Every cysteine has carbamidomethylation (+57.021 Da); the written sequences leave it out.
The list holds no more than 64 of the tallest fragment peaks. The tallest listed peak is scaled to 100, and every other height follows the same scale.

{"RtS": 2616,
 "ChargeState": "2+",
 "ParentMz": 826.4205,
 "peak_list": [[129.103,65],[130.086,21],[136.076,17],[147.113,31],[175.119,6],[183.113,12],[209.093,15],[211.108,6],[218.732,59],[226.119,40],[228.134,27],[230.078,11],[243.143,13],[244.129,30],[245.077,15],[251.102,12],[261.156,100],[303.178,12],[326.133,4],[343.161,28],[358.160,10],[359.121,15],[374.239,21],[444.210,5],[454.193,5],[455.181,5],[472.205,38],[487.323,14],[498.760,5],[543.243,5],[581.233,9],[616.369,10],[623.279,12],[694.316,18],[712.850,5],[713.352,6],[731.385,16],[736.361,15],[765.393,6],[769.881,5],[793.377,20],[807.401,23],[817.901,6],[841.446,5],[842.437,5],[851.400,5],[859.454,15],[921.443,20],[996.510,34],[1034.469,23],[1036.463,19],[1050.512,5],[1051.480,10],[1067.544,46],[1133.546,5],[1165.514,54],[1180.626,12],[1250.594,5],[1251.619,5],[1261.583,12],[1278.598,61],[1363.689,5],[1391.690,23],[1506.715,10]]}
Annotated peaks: 147.113 (y(1) +K) | 261.156 (y(2) +N) | 374.239 (y(3) +I) | 487.323 (y(4) +L) | 616.369 (y(5) +E) | 731.385 (y(6) +D) | 859.454 (y(7) +Q) | 996.510 (y(8) +H) | 498.760 (y(8) 2+) | 1067.544 (y(9) +A) | 1180.626 (y(10) +I) | 712.850 (y(12) 2+ +DE) | 769.881 (y(13) 2+ +N) | 228.134 (b(2) +LN) | 343.161 (b(3) +D) | 472.205 (b(4) +E) | 793.377 (b(7) +IAH) | 921.443 (b(8) +Q) | 1036.463 (b(9) +D) | 1165.514 (b(10) +E) | 1278.598 (b(11) +L) | 1391.690 (b(12) +I) | 129.103 (y(1)-H2O) | 130.086 (y(1)-NH3) | 244.129 (y(2)-NH3) | 841.446 (y(7)-H2O) | 842.437 (y(7)-NH3) | 1050.512 (y(9)-NH3) | 211.108 (b(2)-NH3) | 326.133 (b(3)-NH3) | 454.193 (b(4)-H2O) | 455.181 (b(4)-NH3) | 1261.583 (b(11)-NH3) | 444.210 (a(4)) | 765.393 (a(7)) | 1250.594 (a(11)) | 1363.689 (a(12)) | 817.901 (precursor-NH3 2+) | 230.078 (ND internal) | 245.077 (DE internal) | 358.160 (DEI internal) | 359.121 (NDE internal) | 713.352 (y(12) 2+ M+1)
Assignment: LNDEIAHQDELINK
Chance of being right: 99%
Modifications: none
Elemental formula: C70H114N20O26
Monoisotopic mass: 1650.8213 Da
Precursor mass error: +3.1 ppm
Explained intensity: 72%
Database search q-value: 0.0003
Residues whose order the peaks leave open: none

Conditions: The sample comes from Drosophila melanogaster. The sample: material: flight muscle. The digesting enzyme was trypsin. The measurements used Q Exactive HF as the mass spectrometer and HCD for fragmentation.